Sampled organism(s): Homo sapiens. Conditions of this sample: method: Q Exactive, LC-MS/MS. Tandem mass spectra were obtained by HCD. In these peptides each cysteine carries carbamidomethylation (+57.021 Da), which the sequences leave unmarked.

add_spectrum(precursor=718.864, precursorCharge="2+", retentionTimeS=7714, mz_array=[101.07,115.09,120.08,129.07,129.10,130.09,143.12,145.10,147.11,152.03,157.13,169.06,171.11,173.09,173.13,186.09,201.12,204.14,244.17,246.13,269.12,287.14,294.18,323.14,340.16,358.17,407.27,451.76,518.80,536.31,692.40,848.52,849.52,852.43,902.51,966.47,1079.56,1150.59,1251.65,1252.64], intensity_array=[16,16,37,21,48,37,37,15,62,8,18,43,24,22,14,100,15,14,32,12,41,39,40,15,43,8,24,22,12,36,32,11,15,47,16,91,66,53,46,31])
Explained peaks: {"y(1)": 147.11, "y(2)": 294.18, "y(3)": 407.27, "y(4)": 536.31, "y(6)": 692.40, "y(7)": 852.43, "y(8)": 966.47, "y(9)": 1079.56, "y(10)": 1150.59, "y(11)": 1251.65, "b(2)": 186.09, "b(3)": 287.14, "b(4)": 358.17, "y(1)-H2O": 129.10, "y(1)-NH3": 130.09, "b(2)-NH3": 169.06, "b(3)-H2O": 269.12, "b(4)-H2O": 340.16, "int. TA-CO": 145.10, "int. TA": 173.09, "Imm-Q": 101.07, "Imm-F": 120.08}
First choice: GQTALNCGVELFK
Certainty: firm, 99%
Modified residues: only the fixed ones; Formula: C62H101N17O20S; Theoretical neutral mass: 1435.7129 Da; Share of listed intensity explained: 74%; Source protein: Carbamoyl-phosphate synthase [ammonia], mitochondrial (CPS1, P31327); Protein positions: 510-522; Observed mass: 1435.713 Da